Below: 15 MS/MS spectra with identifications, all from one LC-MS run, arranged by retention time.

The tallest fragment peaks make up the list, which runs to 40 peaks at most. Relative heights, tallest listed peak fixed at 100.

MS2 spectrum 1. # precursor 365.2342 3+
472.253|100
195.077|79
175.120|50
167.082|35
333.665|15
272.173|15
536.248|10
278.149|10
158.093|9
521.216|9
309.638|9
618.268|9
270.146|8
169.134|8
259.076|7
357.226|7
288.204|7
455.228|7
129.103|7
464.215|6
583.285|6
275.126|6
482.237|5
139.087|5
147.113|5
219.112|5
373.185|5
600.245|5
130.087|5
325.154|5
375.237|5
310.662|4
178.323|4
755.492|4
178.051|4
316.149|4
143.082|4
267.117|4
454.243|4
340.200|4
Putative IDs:
  AAPVIRPNKK - very likely, 90%
Measured neutral mass: 1092.681 Da; Stretches of unproven order: P3-V4, I5-K9
What each peak is:
129.103: y1-H2O
130.087: y1-NH3
143.082: b2
147.113: y1
755.492: y6

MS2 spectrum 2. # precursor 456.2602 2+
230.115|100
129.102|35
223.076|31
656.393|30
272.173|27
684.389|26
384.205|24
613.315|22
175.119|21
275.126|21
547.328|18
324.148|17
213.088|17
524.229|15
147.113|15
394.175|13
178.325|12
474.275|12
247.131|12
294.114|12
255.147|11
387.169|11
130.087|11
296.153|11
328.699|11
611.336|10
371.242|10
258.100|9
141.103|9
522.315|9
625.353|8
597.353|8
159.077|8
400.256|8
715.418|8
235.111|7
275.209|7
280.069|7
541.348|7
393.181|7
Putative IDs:
  HWEAIKK - very likely, 90%
Measured neutral mass: 910.506 Da; Stretches of unproven order: H1-W2, E3-A4
What each peak is:
129.102: y1-H2O
130.087: y1-NH3
147.113: y1
275.209: y2
296.153: a2
324.148: b2
524.229: b4

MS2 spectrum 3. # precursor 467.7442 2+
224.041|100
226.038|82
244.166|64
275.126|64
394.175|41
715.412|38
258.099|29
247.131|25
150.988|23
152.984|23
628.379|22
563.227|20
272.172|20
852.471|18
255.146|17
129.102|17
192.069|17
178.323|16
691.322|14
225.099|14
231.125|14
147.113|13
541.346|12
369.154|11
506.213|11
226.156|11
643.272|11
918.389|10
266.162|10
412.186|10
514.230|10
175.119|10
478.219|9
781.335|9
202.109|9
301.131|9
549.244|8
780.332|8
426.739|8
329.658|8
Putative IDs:
  KHYFDPK - very likely, 90%
Measured neutral mass: 933.474 Da; Stretches of unproven order: K1-H2, Y3-D5
What each peak is:
129.102: y1-H2O
147.113: y1
226.156: y2-H2O
244.166: y2
266.162: b2
691.322: b5

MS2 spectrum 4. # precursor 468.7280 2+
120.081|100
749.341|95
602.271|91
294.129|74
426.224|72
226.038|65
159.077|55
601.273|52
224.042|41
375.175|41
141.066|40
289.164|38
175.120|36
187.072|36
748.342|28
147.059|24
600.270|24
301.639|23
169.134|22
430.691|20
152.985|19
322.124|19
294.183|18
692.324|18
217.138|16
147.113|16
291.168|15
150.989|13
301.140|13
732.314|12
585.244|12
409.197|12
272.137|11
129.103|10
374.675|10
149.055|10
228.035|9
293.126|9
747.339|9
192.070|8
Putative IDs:
  LMDSAGASGK - very likely, 90%
Measured neutral mass: 935.441 Da; Stretches of unproven order: L1-M2, D3-A7, S8-G9
What each peak is:
129.103: y1-H2O
147.113: y1
217.138: a2
291.168: y3
692.324: y8

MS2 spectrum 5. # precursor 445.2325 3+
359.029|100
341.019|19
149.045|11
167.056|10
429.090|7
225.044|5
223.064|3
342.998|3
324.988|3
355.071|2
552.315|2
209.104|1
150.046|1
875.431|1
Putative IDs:
  AHHLDAHYITR - very likely, 90%
Measured neutral mass: 1332.676 Da; Stretches of unproven order: A1-H2, H3-L4, D5-H7, Y8-R11
What each peak is:
209.104: b2
552.315: y4
875.431: y7

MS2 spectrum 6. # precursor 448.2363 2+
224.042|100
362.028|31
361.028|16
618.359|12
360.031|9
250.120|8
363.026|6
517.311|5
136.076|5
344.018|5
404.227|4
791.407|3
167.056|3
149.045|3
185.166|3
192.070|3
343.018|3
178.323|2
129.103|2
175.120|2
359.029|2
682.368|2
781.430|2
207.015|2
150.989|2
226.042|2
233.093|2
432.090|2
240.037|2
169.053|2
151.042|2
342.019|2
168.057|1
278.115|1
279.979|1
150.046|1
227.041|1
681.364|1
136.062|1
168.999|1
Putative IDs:
  NYTITQR - near certain, 99%
Measured neutral mass: 894.458 Da; Stretches of unproven order: T5-Q6
What each peak is:
136.076: Y immonium
175.120: y1
250.120: a2
278.115: b2
404.227: y3
517.311: y4
618.359: y5
781.430: y6

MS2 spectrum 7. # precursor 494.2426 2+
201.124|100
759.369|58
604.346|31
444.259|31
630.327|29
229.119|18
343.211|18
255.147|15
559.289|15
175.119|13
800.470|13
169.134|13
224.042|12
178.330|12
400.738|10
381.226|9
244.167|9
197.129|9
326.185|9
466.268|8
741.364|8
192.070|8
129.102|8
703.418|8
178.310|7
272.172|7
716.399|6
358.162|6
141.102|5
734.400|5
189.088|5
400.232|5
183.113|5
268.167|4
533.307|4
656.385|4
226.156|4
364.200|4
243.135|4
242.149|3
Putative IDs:
  DIEADTPAR - near certain, 99%
Measured neutral mass: 986.471 Da; Stretches of unproven order: D1-I2, P7-A8
What each peak is:
175.119: y1
201.124: a2
229.119: b2
243.135: internal IE
326.185: y3-NH3
343.211: y3
358.162: b3
444.259: y4
559.289: y5
630.327: y6
741.364: y7-H2O
759.369: y7

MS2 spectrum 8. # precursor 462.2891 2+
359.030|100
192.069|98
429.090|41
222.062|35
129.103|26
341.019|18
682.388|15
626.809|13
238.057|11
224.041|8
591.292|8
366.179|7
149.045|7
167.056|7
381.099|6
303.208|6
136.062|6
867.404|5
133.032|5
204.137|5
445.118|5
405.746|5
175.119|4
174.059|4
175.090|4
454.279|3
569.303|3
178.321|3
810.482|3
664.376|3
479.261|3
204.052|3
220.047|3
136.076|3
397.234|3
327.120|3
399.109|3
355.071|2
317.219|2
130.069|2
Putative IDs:
  LKLDHLGK - very likely, 90%
Measured neutral mass: 922.564 Da; Stretches of unproven order: G7-K8
What each peak is:
129.103: y1-H2O
204.137: y2
317.219: y3
397.234: y7-NH3++
405.746: y7++
454.279: y4
569.303: y5
664.376: y6-H2O
682.388: y6
810.482: y7

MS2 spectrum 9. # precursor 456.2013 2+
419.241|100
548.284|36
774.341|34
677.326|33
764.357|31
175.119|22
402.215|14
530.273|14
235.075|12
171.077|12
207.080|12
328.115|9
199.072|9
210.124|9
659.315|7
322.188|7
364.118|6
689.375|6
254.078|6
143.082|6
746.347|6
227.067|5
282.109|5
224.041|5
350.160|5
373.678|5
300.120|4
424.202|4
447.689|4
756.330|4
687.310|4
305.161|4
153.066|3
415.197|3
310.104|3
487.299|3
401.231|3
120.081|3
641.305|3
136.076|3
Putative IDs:
  M[+15.9949]SEEPFR - near certain, 99%
Measured neutral mass: 910.388 Da; Stretches of unproven order: none
What each peak is:
120.081: F immonium
171.077: b2-CH4SO
175.119: y1
207.080: a2
235.075: b2
300.120: b3-CH4SO
305.161: y2-NH3
322.188: y2
364.118: b3
373.678: y6-H2O++
401.231: y3-H2O
402.215: y3-NH3
419.241: y3
424.202: prec-CH4SO++
447.689: prec-NH3++
530.273: y4-H2O
548.284: y4
659.315: y5-H2O
677.326: y5
746.347: y6-H2O
764.357: y6

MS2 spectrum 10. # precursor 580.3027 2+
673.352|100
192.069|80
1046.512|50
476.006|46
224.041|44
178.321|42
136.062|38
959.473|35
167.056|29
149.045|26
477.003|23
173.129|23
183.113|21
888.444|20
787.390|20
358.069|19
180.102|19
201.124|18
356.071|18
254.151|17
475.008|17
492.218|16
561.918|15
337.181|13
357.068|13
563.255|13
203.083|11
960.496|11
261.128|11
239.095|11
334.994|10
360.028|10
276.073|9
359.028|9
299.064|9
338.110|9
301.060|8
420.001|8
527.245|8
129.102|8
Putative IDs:
  ISATNPGGLSDK - very likely, 90%
Measured neutral mass: 1158.591 Da; Stretches of unproven order: P6-K12
What each peak is:
129.102: y1-H2O
173.129: a2
183.113: b2-H2O
201.124: b2
254.151: b3-H2O
337.181: y7++
527.245: internal PGGLSD
673.352: y7
787.390: y8
888.444: y9
959.473: y10
1046.512: y11

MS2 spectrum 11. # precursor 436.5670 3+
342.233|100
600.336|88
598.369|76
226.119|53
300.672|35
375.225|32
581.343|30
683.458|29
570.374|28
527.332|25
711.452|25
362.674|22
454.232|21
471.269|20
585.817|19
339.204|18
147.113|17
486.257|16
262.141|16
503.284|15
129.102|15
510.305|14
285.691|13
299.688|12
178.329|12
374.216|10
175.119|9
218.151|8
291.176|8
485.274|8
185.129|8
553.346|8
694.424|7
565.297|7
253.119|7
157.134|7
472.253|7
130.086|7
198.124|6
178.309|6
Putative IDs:
  HSLRDDIPGAAR - very likely, 90%
Measured neutral mass: 1306.679 Da; Stretches of unproven order: S2-D6, G9-A11
What each peak is:
175.119: y1
362.674: b6++
374.216: y4
471.269: y5
585.817: y11++

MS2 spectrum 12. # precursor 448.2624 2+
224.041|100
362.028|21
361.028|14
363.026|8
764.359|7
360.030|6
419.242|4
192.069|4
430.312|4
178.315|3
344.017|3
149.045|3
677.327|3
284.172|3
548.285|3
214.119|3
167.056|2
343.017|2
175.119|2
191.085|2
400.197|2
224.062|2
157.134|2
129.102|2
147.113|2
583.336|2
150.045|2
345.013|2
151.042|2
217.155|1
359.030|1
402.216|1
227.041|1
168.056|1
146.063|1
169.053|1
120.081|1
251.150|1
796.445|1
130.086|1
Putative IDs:
  VNVWLHK - very likely, 90%
Measured neutral mass: 894.510 Da; Stretches of unproven order: W4-L5
What each peak is:
129.102: y1-H2O
130.086: y1-NH3
147.113: y1
214.119: b2
284.172: y2
583.336: y4
796.445: y6

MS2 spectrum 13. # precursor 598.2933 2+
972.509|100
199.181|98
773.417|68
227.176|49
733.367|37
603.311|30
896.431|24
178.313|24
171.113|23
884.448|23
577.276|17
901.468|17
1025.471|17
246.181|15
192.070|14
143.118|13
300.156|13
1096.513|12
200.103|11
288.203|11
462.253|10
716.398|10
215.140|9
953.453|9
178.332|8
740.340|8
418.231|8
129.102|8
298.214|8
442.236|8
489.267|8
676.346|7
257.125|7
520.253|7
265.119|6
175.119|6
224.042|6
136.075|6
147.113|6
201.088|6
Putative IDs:
  VAEYGVDC[+71.0371]LR - near certain, 99%
Measured neutral mass: 1194.572 Da; Stretches of unproven order: none
What each peak is:
136.075: Y immonium
143.118: a2
171.113: b2
175.119: y1
288.203: y2
300.156: b3
462.253: y3
577.276: y4
676.346: y5
733.367: y6
896.431: y7
1025.471: y8
1096.513: y9

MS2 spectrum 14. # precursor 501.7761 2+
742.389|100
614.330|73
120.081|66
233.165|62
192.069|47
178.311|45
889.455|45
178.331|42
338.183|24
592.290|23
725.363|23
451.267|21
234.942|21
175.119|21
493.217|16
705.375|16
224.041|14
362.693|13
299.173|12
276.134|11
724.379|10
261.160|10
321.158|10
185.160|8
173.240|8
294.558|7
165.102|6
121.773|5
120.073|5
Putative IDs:
  LFQYLYR - near certain, 99%
Measured neutral mass: 1001.538 Da; Stretches of unproven order: none
What each peak is:
120.081: F immonium
175.119: y1
233.165: a2
261.160: b2
276.134: internal FQ
321.158: y2-NH3
338.183: y2
451.267: y3
614.330: y4
725.363: y5-NH3
742.389: y5
889.455: y6

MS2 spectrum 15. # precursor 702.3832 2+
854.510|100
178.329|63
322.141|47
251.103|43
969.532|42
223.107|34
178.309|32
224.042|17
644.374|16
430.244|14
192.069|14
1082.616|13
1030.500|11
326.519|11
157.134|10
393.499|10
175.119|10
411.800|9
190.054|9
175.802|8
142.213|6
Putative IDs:
  SYAIDPITLPSAR - near certain, 99%
Measured neutral mass: 1402.752 Da; Stretches of unproven order: S1-Y2, P6-I7, T8-L9, P10-A12
What each peak is:
175.119: y1
223.107: a2
251.103: b2
322.141: b3
430.244: y4
644.374: y6
854.510: y8
969.532: y9
1082.616: y10

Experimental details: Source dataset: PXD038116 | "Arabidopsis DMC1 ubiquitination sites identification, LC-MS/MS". The study asks how the meiotic recombinase DMC1 of Arabidopsis is ubiquitinated and degraded. Recombinant DMC1 expressed in and purified from E. coli was ubiquitinated in vitro and analysed by LC-MS/MS to map ubiquitinated lysines. Recorded for this sample: organism: Arabidopsis thaliana; material: recombinant DMC1 protein purified from Escherichia coli; treatment: in vitro ubiquitination assay. Enzymatic digestion was performed using trypsin. Tandem mass spectra were obtained on Orbitrap Fusion Lumos.